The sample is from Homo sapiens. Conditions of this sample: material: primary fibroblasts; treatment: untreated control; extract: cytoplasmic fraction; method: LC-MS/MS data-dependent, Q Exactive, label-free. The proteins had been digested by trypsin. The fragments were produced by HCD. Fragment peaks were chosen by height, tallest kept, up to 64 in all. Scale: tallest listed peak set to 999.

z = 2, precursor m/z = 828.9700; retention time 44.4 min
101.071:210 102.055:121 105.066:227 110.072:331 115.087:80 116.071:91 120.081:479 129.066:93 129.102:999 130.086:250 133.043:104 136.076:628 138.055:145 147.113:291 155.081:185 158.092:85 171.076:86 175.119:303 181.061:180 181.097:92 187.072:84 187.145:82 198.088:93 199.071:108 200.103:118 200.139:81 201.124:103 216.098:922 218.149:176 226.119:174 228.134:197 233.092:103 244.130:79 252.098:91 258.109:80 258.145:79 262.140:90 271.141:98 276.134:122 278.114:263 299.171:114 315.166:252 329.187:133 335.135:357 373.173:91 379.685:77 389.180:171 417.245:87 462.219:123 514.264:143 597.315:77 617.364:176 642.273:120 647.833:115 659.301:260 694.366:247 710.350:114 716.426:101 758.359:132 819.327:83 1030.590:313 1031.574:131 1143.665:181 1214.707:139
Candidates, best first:
1) SQVQAIGEKVSLAQAK (confident)
Modifications: none
Chemical formula: C71H125N21O24
Calculated monoisotopic mass: 1655.9206 Da
Precursor error: +2.9 ppm
Cleavages seen: 10 of 15
Neutral mass: 1655.925 Da
Order taken from the database: S1-Q2, G7-K9, S11-L12, A13-Q14
Peak identities:
101.071 immonium Q
102.055 immonium E
129.102 y1-H2O
130.086 y1-NH3
147.113 y1
198.088 b2-H2O
199.071 b2-NH3
200.139 y2-H2O
201.124 y2-NH3
216.098 b2
218.149 y2
271.141 internal-AQA
299.171 internal-VQA
315.166 b3
329.187 y3-NH3
417.245 y4
514.264 b5
617.364 y6
716.426 y7
1030.590 y10
1143.665 y11
1214.707 y12